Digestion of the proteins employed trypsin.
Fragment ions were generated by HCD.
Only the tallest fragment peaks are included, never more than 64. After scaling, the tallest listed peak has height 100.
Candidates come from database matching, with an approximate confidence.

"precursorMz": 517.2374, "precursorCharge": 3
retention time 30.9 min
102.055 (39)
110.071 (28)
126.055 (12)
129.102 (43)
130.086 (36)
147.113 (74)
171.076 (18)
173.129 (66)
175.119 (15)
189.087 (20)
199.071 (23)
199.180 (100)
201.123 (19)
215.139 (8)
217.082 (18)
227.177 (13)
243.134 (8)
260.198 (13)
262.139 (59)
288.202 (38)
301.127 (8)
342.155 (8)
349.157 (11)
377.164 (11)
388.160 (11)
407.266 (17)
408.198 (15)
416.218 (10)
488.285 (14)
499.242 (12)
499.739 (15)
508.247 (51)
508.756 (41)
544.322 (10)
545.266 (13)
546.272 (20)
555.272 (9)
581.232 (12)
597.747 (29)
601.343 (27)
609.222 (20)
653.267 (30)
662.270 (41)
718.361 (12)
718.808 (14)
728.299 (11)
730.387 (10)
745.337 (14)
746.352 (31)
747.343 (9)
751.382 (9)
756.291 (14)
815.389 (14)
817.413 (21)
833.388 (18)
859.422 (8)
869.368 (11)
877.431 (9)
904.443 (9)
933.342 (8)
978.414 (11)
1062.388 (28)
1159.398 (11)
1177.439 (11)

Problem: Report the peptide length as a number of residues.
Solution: A total of 13 residues.

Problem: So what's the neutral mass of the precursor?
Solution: Applying (m/z − 1.00728) × 3 yields 1548.690 Da.

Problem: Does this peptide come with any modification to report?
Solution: No, none to report.

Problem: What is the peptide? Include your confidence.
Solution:
1. LIESETNRDDDDK [confident, 99%]

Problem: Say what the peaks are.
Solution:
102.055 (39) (imm(E))
110.071 (28) (?)
126.055 (12) (?)
129.102 (43) (y1-H2O+)
130.086 (36) (y1-NH3+)
147.113 (74) (y1+)
171.076 (18) (?)
173.129 (66) (?)
175.119 (15) (?)
189.087 (20) (y3++)
199.071 (23) (?)
199.180 (100) (a2+)
201.123 (19) (?)
215.139 (8) (?)
217.082 (18) (?)
227.177 (13) (b2+)
243.134 (8) (?)
260.198 (13) (?)
262.139 (59) (y2+)
288.202 (38) (?)
301.127 (8) (?)
342.155 (8) (?)
349.157 (11) (?)
377.164 (11) (y3+)
388.160 (11) (?)
407.266 (17) (?)
408.198 (15) (?)
416.218 (10) (?)
488.285 (14) (?)
499.242 (12) (?)
499.739 (15) (?)
508.247 (51) (?)
508.756 (41) (?)
544.322 (10) (?)
545.266 (13) (?)
546.272 (20) (?)
555.272 (9) (?)
581.232 (12) (?)
597.747 (29) (y10++)
601.343 (27) (?)
609.222 (20) (?)
653.267 (30) (y11-H2O++)
662.270 (41) (y11++)
718.361 (12) (?)
718.808 (14) (y12++)
728.299 (11) (?)
730.387 (10) (?)
745.337 (14) (?)
746.352 (31) (?)
747.343 (9) (?)
751.382 (9) (?)
756.291 (14) (?)
815.389 (14) (?)
817.413 (21) (?)
833.388 (18) (?)
859.422 (8) (?)
869.368 (11) (?)
877.431 (9) (?)
904.443 (9) (?)
933.342 (8) (?)
978.414 (11) (y8+)
1062.388 (28) (?)
1159.398 (11) (?)
1177.439 (11) (?)

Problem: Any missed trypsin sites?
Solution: The enzyme failed to cut after R8, giving a count of 1.

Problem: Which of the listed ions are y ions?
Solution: y1, y2, y3, y8, y10, y11 and y12.

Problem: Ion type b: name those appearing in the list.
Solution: b2.

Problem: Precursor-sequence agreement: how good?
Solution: The mass error is 0.0 ppm, as the calculated m/z is 517.2374.